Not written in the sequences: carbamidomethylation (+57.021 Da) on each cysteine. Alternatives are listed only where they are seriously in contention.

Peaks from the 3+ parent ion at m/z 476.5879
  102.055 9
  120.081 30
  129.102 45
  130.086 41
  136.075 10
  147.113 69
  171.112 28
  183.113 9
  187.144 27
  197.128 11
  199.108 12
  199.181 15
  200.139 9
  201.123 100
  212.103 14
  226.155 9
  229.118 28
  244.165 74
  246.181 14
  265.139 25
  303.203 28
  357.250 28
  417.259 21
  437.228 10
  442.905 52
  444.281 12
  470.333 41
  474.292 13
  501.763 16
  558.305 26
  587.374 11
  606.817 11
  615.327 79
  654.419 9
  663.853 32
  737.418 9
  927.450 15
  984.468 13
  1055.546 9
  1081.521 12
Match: TPNIDRLAEDGVK (confidence 0.99)
Theoretical neutral mass: 1426.7416 Da; Precursor mass error: +0.2 ppm; Share of listed intensity explained: 45%; Bonds covered: 7 of 12; Stretches of unproven order: D5-D10
What each peak is:
- 102.055: immonium E
- 129.102: y1-H2O
- 130.086: y1-NH3
- 147.113: y1
- 171.112: a2
- 199.108: b2
- 246.181: y2
- 303.203: y3
- 442.905: y12^3
- 501.763: y9^2
- 558.305: y10^2
- 606.817: y11-NH3^2
- 615.327: y11^2
- 663.853: y12^2

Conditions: organism=Homo sapiens. Recorded for this sample: method: Q Exactive, LC-MS/MS. Digestion enzyme: trypsin. How were the ions fragmented? By HCD.